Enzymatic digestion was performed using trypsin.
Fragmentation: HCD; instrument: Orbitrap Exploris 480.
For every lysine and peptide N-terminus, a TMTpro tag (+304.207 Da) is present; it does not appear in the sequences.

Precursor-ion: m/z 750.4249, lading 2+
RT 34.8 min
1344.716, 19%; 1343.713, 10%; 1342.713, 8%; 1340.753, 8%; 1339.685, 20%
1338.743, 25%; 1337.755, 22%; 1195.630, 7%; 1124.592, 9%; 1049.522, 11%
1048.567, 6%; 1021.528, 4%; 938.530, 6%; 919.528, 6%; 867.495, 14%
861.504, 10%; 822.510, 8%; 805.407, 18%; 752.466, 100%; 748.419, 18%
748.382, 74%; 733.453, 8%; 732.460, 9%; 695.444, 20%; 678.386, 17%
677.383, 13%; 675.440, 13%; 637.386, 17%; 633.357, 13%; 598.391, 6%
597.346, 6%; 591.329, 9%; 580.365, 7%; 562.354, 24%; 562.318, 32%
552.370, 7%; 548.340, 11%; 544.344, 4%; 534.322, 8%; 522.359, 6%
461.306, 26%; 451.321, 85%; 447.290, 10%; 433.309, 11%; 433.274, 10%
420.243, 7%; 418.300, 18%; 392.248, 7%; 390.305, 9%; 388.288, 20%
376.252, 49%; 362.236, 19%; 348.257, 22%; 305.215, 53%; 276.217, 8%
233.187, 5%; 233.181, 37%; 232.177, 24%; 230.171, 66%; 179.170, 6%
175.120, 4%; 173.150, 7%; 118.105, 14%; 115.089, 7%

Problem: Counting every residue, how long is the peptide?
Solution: Its length is 9 residues.

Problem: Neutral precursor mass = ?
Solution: From (m/z − 1.00728) × 2 we get 1498.835 Da.

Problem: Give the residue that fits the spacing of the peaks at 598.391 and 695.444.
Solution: The step is 97.053; proline (P) has residue mass 97.053 and matches it.

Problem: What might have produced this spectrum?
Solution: AGEADGPFK, probability 99%

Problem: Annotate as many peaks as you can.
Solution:
mz,ion
305.215,tag ion
348.257,a1
376.252,b1
433.274,b2
433.309,y1-H2O
451.321,y1
534.322,a3
562.318,b3
598.391,y2
633.357,b4
695.444,y3
748.382,b5
752.466,y4
805.407,b6
867.495,y5
938.530,y6
1021.528,a8
1049.522,b8
1124.592,y8
Probable co-eluting peptide: AATEALGEK, 2+, precursor 749.45. Ions: b2 447.290, b3 548.340, y2 580.365, y3 637.386, b4 677.383, b5 748.419, b6 861.504